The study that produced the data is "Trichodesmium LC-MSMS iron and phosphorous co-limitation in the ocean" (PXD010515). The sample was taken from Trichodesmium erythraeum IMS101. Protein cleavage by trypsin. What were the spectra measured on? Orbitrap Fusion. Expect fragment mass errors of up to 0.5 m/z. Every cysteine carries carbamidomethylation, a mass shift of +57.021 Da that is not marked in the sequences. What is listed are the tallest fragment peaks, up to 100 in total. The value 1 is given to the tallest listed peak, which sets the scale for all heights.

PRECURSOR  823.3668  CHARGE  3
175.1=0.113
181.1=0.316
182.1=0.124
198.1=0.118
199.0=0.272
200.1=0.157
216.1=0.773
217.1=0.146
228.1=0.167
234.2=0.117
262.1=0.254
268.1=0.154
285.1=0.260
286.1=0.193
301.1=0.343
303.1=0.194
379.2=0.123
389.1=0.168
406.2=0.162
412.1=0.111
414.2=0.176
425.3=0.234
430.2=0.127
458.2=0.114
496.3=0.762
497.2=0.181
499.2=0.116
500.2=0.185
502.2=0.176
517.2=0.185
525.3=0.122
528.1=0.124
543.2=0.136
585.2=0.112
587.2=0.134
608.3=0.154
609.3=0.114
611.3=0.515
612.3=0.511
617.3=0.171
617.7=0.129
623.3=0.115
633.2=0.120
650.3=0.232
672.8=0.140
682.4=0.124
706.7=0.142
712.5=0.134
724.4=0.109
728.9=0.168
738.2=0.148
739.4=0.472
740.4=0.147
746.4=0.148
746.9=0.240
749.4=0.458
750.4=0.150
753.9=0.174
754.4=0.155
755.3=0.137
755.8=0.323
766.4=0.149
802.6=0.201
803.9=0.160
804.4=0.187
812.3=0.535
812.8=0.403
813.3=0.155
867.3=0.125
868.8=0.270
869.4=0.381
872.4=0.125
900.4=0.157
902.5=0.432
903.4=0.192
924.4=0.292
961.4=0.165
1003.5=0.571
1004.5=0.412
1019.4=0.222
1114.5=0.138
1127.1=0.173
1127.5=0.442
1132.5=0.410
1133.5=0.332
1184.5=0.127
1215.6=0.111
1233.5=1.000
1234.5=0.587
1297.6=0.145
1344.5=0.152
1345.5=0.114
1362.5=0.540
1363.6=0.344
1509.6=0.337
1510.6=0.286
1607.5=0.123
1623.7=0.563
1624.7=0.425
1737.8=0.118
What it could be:
1. SQSEGDQINFETETYKDAYSR: 0.99
Formula: C104H154N28O42
Calculated mass: 2467.0775 Da
Error: +0.4 ppm
Matched intensity: 56%
Species: Trichodesmium erythraeum
Residues whose order the peaks leave open: S1-Q2, G5-Q7
Assignments:
ion	m/z
y(1)+	175.1
y(2)+	262.1
y(3)+	425.3
y(4)+	496.3
y(5)+	611.3
y(6)+	739.4
y(7)+	902.5
y(8)+	1003.5
y(8)++	502.2
y(9)+	1132.5
y(10)+	1233.5
y(10)++	617.3
y(10)+++	412.1
y(11)+	1362.5
y(12)+	1509.6
y(12)++	755.8
y(13)+	1623.7
y(13)++	812.3
y(14)++	868.8
y(17)++	1019.4
y(19)++	1127.5
b(2)+	216.1
b(3)+	303.1
y(9)-H2O+	1114.5
y(10)-H2O+	1215.6
y(11)-H2O+	1344.5
b(2)-H2O+	198.1
b(2)-NH3+	199.0
b(3)-H2O+	285.1
b(13)-H2O++	724.4
y(4)+ isotope	497.2
y(6)+ isotope	740.4
y(7)+ isotope	903.4
y(8)+ isotope	1004.5
y(9)+ isotope	1133.5
y(10)+ isotope	1234.5
y(11)-H2O+ isotope	1345.5
y(11)+ isotope	1363.6
y(12)+ isotope	1510.6
y(13)+ isotope	1624.7